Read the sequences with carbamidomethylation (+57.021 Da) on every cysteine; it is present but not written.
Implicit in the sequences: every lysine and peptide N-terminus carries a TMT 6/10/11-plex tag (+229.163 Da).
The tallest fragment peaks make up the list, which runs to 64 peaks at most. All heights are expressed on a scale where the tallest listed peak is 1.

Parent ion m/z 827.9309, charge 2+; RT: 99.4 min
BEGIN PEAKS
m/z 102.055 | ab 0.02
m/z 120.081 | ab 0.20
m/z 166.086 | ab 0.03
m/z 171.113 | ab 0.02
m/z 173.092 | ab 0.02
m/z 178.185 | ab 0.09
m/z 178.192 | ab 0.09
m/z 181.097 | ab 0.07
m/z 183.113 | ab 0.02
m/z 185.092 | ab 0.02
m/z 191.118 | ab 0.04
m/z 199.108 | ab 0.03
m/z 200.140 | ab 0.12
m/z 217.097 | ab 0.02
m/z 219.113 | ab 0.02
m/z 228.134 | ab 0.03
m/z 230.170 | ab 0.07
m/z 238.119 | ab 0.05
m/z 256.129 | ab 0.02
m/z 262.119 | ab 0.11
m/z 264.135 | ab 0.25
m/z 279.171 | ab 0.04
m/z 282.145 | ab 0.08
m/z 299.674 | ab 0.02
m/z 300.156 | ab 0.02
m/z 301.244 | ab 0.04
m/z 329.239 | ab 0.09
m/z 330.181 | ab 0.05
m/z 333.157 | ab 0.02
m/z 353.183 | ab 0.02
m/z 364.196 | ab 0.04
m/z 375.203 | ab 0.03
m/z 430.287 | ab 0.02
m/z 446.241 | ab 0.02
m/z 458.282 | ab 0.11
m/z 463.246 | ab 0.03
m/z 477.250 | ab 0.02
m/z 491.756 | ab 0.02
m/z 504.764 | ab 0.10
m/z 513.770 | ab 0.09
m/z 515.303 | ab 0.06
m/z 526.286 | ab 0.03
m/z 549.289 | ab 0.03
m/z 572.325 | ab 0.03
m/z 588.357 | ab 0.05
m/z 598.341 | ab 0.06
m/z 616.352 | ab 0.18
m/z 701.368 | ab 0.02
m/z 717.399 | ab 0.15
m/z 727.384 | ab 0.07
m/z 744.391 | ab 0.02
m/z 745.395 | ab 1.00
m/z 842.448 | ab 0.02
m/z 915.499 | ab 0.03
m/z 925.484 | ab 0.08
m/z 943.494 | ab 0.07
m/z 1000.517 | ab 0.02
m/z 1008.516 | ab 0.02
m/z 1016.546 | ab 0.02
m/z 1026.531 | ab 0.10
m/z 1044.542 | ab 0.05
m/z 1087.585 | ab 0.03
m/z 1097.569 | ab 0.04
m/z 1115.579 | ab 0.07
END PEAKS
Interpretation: VEGTEPTTAFNLF
Assignment confidence: high
Lower-ranked matches: none
PTMs: only the fixed ones; Monoisotopic mass: 1653.8453 Da; Precursor error: +1.2 ppm; Share of listed intensity explained: 75%; Bond coverage: 11 of 12; Protein match: Nucleolin (NCL, P19338); Position in protein: 298-310; Organism: Homo sapiens; Termini: one end was not made by the enzyme; Order not fixed by the main ion series: F10-N11
Peak assignments:
mz,ion
166.086,y1
279.171,y2
329.239,b1
458.282,b2
515.303,b3
616.352,b4
745.395,b5
842.448,b6
943.494,b7
1044.542,b8
1115.579,b9
375.203,y3-H2O
598.341,b4-H2O
727.384,b5-H2O
925.484,b7-H2O
1026.531,b8-H2O
1097.569,b9-H2O
301.244,a1
430.287,a2
588.357,a4
717.399,a5
915.499,a7
1016.546,a8
1087.585,a9
171.113,internal PT-CO
173.092,internal TA
181.097,internal PT-H2O
191.118,internal AF-CO
199.108,internal PT
200.140,internal NL-CO
219.113,internal AF
228.134,internal NL
262.119,internal FN
282.145,internal PTT-H2O
300.156,internal PTT
333.157,internal AFN
446.241,internal AFNL
102.055,imm E
120.081,imm F
230.170,intact tag

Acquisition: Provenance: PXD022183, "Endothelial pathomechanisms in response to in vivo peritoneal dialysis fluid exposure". The sample originates from Homo sapiens. Proteins were digested with trypsin. For these measurements the instrument was Q Exactive and fragmentation was done by HCD.